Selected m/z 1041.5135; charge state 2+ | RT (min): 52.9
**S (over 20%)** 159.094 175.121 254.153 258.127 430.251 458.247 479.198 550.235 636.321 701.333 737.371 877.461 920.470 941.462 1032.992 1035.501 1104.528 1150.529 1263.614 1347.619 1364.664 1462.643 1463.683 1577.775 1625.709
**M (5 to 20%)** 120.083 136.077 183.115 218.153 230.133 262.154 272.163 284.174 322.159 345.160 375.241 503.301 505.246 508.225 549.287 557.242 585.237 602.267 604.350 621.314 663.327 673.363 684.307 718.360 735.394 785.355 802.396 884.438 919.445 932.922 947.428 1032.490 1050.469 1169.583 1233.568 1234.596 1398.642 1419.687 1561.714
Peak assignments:
y1: 175.121
y2: 262.154
y3: 375.241
y4: 503.301
y5: 604.350
y6: 735.394
y8: 920.470
y9: 1035.501
y10: 1150.529
y11: 1263.614
y12: 1364.664
y14: 1577.775
b5: 505.246
b7: 718.360
b6-NH3: 602.267
b7-NH3: 701.333
b15-H2O: 1561.714
precursor-NH3++: 1032.992
Imm-Y: 136.077
Match: GLGNYNVTLDDNAMTQLSR
P(correct): 0.99
Modifications: none
Formula: C86H140N26O32S
Theoretical neutral mass: 2080.9848 Da
Precursor mass error: +13.3 ppm
Backbone bonds with an ion: 12 of 18
From protein: Replication-associated recombination protein A (KII88_08660, A0AB35G1B3)
Protein's organism: Leuconostoc gelidum
Looks chimeric with: ISAWYDNEYGFTSNM(ox)IR [z=2] - b3 272.163, b4 458.247, y4 549.287, b5 621.314, y5 636.321, y6 737.371, y7 884.438, y8 941.462, y9 1104.528, y10 1233.568, y11 1347.619, y12 1462.643, y13 1625.709

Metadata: Sample details: material: bacterial cells; medium: meat simulation medium; time: exponential growth phase. Proteins were cut into peptides with trypsin. Measured on Q Exactive HF-X (HCD).